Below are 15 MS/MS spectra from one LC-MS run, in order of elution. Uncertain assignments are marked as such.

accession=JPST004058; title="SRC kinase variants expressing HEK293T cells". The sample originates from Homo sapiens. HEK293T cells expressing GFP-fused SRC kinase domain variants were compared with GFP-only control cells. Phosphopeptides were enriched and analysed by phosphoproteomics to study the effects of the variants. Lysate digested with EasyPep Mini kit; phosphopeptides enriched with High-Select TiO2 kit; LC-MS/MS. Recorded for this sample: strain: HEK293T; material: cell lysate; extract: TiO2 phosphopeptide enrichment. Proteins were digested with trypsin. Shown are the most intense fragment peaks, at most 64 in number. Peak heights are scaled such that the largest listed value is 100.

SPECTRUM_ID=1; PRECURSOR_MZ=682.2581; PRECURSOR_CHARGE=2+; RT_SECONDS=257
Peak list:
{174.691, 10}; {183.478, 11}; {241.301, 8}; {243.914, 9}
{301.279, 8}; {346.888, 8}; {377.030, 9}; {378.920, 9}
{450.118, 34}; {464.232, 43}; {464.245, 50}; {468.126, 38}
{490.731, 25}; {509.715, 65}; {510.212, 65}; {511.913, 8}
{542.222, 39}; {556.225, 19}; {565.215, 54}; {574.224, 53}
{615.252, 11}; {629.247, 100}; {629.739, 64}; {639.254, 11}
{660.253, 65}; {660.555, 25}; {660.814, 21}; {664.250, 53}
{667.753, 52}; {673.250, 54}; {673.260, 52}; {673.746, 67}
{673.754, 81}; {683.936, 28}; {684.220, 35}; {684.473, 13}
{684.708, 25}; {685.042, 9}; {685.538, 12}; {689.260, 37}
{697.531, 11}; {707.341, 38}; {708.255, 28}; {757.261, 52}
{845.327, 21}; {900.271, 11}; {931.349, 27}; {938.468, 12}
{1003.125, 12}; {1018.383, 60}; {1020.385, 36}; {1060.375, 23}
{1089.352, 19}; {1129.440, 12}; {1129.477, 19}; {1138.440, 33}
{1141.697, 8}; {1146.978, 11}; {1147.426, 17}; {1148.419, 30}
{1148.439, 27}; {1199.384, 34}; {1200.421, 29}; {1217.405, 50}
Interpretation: SEESSHY(+79.97)STEK 90%
Protein: Double-stranded RNA-specific adenosine deaminase (ADAR, P55265)
Fragment ions:
464.232	y4
931.349	y7
1018.383	y8
1147.426	y9
574.224	y9(2+)
900.271	b7
1217.405	b10
689.260	y5-H2O
565.215	y9-H2O(2+)
629.739	y10-H2O(2+)
1199.384	b10-H2O
673.250	parent-H2O(2+)
673.746	parent-NH3(2+)
450.118	internal SHY(+79.97)-H2O
468.126	internal SHY(+79.97)
673.754	parent-H2O(2+)+i

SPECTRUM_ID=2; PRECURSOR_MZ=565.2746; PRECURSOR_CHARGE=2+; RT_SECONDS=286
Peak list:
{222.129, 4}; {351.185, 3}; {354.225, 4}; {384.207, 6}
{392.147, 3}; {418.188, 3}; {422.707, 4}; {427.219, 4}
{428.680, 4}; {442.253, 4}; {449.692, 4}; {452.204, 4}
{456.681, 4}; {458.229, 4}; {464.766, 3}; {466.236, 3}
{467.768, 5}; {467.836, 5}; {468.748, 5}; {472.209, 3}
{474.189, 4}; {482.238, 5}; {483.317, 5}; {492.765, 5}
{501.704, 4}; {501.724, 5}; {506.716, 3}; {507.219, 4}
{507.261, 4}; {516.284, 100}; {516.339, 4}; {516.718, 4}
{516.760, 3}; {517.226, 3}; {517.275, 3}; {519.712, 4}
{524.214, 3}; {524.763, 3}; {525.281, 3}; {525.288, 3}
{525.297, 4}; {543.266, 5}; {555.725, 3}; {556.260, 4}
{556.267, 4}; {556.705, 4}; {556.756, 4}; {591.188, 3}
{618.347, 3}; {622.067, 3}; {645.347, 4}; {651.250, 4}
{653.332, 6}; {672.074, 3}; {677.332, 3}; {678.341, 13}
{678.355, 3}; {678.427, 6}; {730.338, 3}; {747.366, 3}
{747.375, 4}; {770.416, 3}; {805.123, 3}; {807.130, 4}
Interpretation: KRS(+79.97)ISESSR 85% or other 15%
Protein: Pinin (PNN, Q9H307)
Fragment ions:
678.341	y6
452.204	b3
747.366	y7-H3PO4
354.225	b3-H3PO4
770.416	b7-H3PO4
516.284	parent-H3PO4(2+)
556.267	parent-H2O(2+)
556.756	parent-NH3(2+)

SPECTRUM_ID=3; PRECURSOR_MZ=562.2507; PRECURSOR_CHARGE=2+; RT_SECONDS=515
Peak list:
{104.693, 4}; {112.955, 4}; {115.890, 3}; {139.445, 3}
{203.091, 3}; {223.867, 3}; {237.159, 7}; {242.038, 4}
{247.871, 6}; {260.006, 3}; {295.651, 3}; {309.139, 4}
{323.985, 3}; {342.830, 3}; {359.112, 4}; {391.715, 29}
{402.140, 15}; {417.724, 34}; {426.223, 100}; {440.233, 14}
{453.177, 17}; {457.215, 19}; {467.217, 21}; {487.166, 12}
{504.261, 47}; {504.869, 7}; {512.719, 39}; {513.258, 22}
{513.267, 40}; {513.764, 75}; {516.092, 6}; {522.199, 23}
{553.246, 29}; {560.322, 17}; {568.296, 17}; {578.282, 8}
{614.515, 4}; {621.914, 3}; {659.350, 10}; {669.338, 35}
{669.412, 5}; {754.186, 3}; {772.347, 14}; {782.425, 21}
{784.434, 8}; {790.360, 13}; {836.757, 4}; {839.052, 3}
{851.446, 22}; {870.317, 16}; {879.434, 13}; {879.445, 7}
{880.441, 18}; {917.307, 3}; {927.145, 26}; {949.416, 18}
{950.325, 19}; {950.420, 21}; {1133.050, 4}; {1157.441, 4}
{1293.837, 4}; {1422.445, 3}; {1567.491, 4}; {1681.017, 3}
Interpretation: SSS(+79.97)LTQHQR 98%
Fragment ions:
440.233	y3
568.296	y4
669.338	y5
782.425	y6
391.715	y6(2+)
949.416	y7
851.446	y7-H3PO4
426.223	y7-H3PO4(2+)
513.258	parent-H3PO4(2+)
553.246	parent-H2O(2+)
950.420	y7+i

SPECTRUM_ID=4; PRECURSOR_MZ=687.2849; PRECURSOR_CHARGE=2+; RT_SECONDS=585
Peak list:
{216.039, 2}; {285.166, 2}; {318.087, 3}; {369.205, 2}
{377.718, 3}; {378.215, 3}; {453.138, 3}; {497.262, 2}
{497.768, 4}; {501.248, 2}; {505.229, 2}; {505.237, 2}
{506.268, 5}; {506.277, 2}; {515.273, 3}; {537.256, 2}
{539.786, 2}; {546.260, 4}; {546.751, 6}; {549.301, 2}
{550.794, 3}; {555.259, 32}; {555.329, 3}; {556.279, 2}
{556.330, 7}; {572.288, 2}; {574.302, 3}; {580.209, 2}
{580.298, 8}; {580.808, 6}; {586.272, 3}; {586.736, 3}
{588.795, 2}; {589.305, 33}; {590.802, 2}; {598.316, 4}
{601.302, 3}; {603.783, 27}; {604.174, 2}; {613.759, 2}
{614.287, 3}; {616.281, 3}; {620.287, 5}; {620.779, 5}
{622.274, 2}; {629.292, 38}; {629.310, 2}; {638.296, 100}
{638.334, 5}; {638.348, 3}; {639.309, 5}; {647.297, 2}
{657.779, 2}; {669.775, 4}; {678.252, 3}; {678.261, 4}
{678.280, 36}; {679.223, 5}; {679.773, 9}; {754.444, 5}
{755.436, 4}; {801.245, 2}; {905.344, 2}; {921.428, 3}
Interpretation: S(+79.97)PTSS(+79.97)PTPQRR 95%
Protein: Dynamin-1 (DNM1, Q05193)
Fragment ions:
556.330	y4
377.718	y6(2+)
921.428	y7
555.259	y9(2+)
603.783	y10(2+)
453.138	b4
369.205	y6-NH3(2+)
506.268	y9-H3PO4(2+)
638.296	parent-H3PO4(2+)
678.280	parent-H2O(2+)
285.166	internal QR

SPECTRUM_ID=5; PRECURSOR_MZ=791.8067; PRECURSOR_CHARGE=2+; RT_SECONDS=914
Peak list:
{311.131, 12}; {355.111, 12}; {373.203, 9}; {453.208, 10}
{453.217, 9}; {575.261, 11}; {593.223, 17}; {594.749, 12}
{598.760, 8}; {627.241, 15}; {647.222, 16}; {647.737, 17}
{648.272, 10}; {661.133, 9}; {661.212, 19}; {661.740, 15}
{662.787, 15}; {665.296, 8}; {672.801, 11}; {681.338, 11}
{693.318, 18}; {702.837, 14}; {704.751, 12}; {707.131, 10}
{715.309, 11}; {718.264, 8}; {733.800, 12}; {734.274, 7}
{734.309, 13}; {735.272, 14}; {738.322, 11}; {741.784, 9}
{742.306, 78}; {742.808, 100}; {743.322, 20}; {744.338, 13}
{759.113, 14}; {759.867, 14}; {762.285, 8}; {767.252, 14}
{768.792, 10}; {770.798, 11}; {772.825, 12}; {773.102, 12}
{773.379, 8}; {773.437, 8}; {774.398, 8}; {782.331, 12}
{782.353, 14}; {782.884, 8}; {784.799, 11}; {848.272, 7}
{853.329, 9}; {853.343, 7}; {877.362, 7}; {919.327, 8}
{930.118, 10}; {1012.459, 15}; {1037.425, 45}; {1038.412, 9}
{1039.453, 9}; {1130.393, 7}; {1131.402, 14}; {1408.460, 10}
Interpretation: RY(+79.97)TC(+57.02)GEAPDYDR 85% or other 15%
Protein: Glutathione S-transferase Mu 3 (GSTM3, P21266)
Fragment ions:
453.208	y3
665.296	y5
661.212	b4
1130.393	b9
647.222	b10(2+)
1408.460	b11
704.751	b11(2+)
648.272	y5-NH3
742.808	parent-H3PO4(2+)

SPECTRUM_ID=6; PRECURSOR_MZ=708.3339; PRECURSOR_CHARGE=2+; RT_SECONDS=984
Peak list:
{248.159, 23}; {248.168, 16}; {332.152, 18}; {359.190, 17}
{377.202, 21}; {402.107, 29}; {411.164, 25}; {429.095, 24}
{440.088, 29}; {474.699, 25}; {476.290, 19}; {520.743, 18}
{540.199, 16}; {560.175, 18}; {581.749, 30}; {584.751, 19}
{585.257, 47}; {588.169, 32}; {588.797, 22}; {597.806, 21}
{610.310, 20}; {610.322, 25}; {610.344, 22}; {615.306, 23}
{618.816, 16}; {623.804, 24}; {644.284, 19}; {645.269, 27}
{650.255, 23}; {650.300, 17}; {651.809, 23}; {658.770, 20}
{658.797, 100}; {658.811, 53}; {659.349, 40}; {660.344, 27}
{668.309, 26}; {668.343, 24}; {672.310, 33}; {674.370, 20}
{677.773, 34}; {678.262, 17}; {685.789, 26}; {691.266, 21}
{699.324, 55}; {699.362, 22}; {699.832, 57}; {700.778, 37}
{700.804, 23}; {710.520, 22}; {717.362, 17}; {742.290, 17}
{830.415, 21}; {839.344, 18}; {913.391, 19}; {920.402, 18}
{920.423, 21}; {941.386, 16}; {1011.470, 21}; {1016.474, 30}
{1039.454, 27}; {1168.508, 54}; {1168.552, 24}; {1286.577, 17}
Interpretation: VGY(+79.97)REGPTVETK 90%
Protein: Uncharacterized protein KIAA1143 (KIAA1143, Q96AT1)
Fragment ions:
248.159	y2
377.202	y3
674.370	y6
658.797	y11(2+)
742.290	b6
839.344	b7
1039.454	b9
1168.508	b10
584.751	b10(2+)
359.190	y3-H2O
411.164	b7-H2O(2+)
659.349	parent-H3PO4(2+)
699.324	parent-H2O(2+)

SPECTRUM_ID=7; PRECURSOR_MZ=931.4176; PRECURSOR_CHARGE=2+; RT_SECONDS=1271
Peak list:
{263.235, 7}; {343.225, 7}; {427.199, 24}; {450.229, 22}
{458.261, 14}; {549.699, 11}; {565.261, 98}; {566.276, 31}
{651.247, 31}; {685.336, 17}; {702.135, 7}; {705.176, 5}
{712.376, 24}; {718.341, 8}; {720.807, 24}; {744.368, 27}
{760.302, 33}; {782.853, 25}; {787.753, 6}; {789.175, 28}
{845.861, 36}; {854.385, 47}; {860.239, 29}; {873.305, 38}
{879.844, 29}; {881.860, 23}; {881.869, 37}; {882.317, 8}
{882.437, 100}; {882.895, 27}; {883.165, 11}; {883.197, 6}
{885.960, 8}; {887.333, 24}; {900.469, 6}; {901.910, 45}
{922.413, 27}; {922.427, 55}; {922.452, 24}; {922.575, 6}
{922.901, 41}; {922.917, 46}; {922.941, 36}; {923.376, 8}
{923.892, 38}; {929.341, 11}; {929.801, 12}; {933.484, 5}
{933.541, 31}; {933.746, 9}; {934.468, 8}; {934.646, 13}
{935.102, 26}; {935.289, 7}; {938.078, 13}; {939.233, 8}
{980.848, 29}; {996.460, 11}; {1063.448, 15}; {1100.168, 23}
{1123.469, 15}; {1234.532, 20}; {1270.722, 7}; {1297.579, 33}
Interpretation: GPPPTDPY(+79.97)GRPPPYDR 90%
Protein: Cleavage and polyadenylation specificity factor subunit 6 (CPSF6, Q16630)
Fragment ions:
744.368	y6
900.469	y7
1297.579	y10
854.385	y14(2+)
450.229	b5
565.261	b6
845.861	y14-NH3(2+)
887.333	b8-H2O
882.437	parent-H3PO4(2+)
922.413	parent-H2O(2+)
922.901	parent-NH3(2+)

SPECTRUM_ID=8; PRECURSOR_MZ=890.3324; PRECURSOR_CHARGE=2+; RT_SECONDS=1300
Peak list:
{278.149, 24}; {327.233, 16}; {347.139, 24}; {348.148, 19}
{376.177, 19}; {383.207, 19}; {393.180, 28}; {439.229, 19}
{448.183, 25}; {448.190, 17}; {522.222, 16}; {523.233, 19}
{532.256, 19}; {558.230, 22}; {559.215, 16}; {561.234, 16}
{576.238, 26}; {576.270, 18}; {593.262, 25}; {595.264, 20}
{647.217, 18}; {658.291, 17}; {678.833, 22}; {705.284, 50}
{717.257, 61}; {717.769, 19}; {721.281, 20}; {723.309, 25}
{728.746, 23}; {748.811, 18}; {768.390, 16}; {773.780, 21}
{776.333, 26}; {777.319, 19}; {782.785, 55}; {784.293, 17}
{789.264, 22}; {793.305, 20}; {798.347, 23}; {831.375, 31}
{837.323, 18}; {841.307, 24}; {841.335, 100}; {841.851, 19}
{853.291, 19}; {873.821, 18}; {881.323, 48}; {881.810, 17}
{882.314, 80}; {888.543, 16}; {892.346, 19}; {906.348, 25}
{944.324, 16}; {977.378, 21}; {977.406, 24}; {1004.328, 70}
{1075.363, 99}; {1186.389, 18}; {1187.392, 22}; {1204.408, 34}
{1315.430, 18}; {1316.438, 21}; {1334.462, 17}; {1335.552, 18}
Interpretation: SQMTQEAS(+79.97)DEAEDMK 99%
Protein: Ankycorbin (RAI14, Q9P0K7)
Fragment ions:
278.149	y2
393.180	y3
522.222	y4
593.262	y5
837.323	y7
1004.328	y8
1075.363	y9
1204.408	y10
717.257	y12(2+)
782.785	y13(2+)
347.139	b3
448.183	b4
576.238	b5
705.284	b6
776.333	b7
1187.392	b10
906.348	y8-H3PO4
977.378	y9-H3PO4
1186.389	y10-H2O
1315.430	y11-NH3
1335.552	y12-H3PO4
773.780	y13-H2O(2+)
558.230	b5-H2O
559.215	b5-NH3
841.335	parent-H3PO4(2+)
881.323	parent-H2O(2+)
881.810	parent-NH3(2+)
1316.438	y11-NH3+i

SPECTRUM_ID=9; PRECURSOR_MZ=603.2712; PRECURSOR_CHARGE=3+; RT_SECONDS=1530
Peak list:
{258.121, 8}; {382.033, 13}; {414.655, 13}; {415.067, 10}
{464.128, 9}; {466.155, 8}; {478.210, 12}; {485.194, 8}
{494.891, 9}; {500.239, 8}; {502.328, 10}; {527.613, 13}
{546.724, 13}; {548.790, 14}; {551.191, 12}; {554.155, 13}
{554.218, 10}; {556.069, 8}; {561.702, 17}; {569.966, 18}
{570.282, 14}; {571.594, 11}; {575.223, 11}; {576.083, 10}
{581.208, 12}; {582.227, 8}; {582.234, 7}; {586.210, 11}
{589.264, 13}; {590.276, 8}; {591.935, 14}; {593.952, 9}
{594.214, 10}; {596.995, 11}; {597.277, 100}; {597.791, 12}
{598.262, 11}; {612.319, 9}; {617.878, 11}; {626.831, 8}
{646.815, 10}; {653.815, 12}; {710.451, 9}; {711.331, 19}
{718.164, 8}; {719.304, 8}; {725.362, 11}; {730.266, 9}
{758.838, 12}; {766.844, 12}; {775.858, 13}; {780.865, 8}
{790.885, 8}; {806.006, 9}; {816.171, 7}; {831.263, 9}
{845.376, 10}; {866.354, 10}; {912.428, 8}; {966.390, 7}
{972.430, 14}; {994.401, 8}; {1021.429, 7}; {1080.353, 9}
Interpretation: EQEDLPLY(+79.97)QHQATR 90%
Protein: InaD-like protein (PATJ, Q8NI35)
Fragment ions:
612.319	y5
597.277	y9(2+)
653.815	y10(2+)
711.331	y11(2+)
775.858	y12(2+)
966.390	y7-NH3
766.844	y12-H2O(2+)
582.234	internal PLY(+79.97)Q

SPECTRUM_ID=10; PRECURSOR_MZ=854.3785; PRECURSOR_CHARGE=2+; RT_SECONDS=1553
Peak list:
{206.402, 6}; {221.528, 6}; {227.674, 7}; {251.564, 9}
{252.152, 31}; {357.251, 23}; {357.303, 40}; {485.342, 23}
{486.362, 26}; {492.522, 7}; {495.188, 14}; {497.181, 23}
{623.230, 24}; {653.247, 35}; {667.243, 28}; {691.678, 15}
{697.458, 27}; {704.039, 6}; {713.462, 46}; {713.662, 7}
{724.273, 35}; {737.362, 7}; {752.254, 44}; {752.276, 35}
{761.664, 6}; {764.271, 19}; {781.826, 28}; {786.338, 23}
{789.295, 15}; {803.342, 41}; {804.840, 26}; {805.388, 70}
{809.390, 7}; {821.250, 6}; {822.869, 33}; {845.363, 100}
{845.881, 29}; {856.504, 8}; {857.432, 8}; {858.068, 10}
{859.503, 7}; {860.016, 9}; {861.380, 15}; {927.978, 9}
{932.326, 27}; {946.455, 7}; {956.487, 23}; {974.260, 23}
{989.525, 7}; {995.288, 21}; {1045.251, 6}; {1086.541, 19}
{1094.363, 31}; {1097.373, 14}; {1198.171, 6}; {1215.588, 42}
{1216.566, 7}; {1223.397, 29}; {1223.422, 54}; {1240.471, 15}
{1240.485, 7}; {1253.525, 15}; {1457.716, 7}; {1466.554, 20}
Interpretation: HLY(+79.97)EEY(+79.97)VEKPLK 99%
Protein: Bromodomain-containing protein 7 (BRD7, Q9NPI1)
Fragment ions:
357.251	y3
485.342	y4
713.462	y6
956.487	y7
623.230	b4
752.254	b5
995.288	b6
1094.363	b7
1223.397	b8
667.243	b9-H2O(2+)
724.273	a5
805.388	parent-H3PO4(2+)
845.363	parent-H2O(2+)

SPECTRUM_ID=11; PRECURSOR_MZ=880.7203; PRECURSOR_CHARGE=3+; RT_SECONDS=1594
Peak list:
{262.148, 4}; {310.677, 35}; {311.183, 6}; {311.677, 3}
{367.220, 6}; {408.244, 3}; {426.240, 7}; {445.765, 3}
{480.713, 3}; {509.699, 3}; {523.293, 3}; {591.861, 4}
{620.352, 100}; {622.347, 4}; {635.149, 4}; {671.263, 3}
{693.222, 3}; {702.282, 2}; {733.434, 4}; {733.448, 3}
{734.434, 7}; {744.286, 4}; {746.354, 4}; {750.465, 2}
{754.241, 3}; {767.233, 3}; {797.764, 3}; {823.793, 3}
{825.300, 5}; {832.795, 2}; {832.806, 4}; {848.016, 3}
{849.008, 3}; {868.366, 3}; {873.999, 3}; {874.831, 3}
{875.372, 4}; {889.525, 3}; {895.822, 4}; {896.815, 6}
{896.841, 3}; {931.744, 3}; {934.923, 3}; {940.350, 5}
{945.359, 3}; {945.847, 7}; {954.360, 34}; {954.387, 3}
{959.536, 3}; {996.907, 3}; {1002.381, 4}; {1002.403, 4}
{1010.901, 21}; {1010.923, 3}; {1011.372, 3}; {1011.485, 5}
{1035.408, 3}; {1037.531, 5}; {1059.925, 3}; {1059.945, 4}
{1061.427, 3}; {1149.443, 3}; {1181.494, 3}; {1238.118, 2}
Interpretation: HAASYSSDSENQGSY(+79.97)SGVIPPPPGR 80% or HAASYSSDSENQGS(+79.97)YSGVIPPPPGR 10%
Protein: RalBP1-associated Eps domain-containing protein 1 (REPS1, Q96D71)
Fragment ions under the best match:
426.240	y4
523.293	y5
262.148	y5(2+)
620.352	y6
310.677	y6(2+)
733.434	y7
367.220	y7(2+)
889.525	y9
746.354	y14(2+)
1035.408	b10
1149.443	b11
832.795	b15(2+)
954.360	b18(2+)
1010.901	b19(2+)
311.183	y3-H2O
408.244	y8-NH3(2+)
959.536	y10-NH3
702.282	b14-H2O(2+)
823.793	b15-H2O(2+)
895.822	b17-H2O(2+)
945.359	b18-H2O(2+)
945.847	b18-NH3(2+)
1002.381	b19-NH3(2+)

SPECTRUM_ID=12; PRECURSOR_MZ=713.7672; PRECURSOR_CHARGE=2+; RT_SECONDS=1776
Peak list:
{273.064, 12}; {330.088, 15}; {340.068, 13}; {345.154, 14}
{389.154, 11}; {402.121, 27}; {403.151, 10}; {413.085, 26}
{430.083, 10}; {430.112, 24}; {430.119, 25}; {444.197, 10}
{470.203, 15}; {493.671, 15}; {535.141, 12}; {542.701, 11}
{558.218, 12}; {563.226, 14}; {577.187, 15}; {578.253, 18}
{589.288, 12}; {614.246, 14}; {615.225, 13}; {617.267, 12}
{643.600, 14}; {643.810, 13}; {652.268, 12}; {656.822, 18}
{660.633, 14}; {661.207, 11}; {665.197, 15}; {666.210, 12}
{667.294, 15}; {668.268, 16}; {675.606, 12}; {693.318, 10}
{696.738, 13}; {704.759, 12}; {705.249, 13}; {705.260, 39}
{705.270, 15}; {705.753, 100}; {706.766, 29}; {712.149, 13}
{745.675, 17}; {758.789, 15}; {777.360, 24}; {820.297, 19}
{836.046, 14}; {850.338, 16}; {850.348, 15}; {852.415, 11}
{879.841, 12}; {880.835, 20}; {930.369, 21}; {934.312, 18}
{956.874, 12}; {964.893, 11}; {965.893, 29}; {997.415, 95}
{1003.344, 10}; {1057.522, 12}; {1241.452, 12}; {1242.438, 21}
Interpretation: WY(+79.97)FNQDSAC(+57.02)R 90%
Protein: HAUS augmin-like complex subunit 8 (HAUS8, Q9BT25)
Fragment ions:
850.348	y7
997.415	y8
430.119	b2
577.187	b3
934.312	b6
1003.344	b7-H2O
402.121	a2
704.759	parent-H2O(2+)
705.249	parent-NH3(2+)

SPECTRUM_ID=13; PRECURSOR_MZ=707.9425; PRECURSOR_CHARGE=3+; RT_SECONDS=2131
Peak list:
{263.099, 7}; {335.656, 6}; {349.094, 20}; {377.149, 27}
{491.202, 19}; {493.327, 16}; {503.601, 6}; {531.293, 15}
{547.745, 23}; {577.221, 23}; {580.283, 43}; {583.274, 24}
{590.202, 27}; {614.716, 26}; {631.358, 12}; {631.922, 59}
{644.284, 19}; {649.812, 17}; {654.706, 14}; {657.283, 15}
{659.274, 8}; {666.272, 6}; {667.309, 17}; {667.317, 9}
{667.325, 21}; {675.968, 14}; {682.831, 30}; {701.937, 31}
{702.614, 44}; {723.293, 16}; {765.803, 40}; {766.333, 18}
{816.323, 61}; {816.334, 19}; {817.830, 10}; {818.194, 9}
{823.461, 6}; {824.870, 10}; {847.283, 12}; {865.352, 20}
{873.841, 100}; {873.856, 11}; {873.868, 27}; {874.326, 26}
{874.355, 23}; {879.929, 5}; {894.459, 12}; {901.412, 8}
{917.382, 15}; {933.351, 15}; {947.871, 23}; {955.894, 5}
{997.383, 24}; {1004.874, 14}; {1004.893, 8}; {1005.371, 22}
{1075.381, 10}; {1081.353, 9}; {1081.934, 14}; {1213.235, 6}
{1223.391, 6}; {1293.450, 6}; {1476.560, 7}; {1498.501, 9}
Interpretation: (+42.01)-ADFDTY(+79.97)DDRAYSSFGGGR 90%
Protein: Eukaryotic translation initiation factor 4H (EIF4H, Q15056)
Fragment ions:
580.283	y6
667.317	y7
901.412	y9
644.284	y12(2+)
765.803	y13(2+)
816.323	y14(2+)
873.841	y15(2+)
631.922	y16(3+)
1004.893	y17(2+)
701.937	parent-H2O(3+)

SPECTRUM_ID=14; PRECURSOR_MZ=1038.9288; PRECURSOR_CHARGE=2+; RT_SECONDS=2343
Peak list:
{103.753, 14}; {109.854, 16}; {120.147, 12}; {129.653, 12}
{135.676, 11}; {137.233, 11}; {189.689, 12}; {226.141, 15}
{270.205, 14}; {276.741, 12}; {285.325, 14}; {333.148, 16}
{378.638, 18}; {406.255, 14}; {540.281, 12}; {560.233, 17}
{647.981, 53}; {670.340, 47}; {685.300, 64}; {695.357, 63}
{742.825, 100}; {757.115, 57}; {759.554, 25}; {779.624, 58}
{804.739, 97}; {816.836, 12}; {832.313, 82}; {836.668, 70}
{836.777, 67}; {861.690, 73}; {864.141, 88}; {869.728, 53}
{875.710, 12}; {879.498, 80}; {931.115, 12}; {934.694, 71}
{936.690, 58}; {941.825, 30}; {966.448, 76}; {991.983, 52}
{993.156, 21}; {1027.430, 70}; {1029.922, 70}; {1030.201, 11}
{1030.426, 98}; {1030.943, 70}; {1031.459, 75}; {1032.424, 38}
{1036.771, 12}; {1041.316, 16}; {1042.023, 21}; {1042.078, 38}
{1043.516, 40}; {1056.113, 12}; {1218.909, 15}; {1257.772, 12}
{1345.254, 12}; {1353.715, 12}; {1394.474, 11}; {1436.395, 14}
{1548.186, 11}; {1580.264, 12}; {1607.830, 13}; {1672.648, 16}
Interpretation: EGGVIVDY(+79.97)HGC(+57.02)DFFPER 60% or other 40%
Fragment ions:
695.357	y5
1027.430	y8
670.340	b7
1032.424	b9-H2O
1029.922	parent-H2O(2+)
1030.426	parent-NH3(2+)

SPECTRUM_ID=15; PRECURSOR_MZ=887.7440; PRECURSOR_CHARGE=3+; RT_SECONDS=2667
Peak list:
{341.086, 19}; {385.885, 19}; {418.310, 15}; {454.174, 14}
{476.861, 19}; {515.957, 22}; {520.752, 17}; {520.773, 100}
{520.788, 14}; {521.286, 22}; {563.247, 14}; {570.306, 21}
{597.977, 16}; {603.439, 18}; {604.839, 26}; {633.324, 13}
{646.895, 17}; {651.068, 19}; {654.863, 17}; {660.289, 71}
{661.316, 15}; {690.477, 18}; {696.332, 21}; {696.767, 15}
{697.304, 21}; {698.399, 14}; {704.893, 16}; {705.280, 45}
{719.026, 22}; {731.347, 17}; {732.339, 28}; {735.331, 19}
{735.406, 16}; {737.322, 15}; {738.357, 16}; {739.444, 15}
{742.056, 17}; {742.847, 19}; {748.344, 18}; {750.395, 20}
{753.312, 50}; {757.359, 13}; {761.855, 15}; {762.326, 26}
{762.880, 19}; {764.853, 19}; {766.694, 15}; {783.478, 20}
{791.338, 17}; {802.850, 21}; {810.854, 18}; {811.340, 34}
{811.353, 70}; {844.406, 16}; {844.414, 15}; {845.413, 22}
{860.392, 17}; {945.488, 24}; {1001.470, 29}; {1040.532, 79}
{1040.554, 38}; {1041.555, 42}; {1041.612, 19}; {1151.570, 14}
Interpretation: FNDEHIPES(+79.97)PYLVPVIAPSDDAR 75% or FNDEHIPESPY(+79.97)LVPVIAPSDDAR 15%
Protein: Filamin-B (FLNB, O75369)
Fragment ions under the best match:
563.247	y5
660.289	y6
844.414	y8
1040.532	y10
520.773	y10(2+)
570.306	y11(2+)
705.280	b11(2+)
811.353	b13(2+)
1001.470	b17(2+)
1151.570	y21-H3PO4(2+)
696.767	b11-NH3(2+)
753.312	b12-NH3(2+)
802.850	b13-NH3(2+)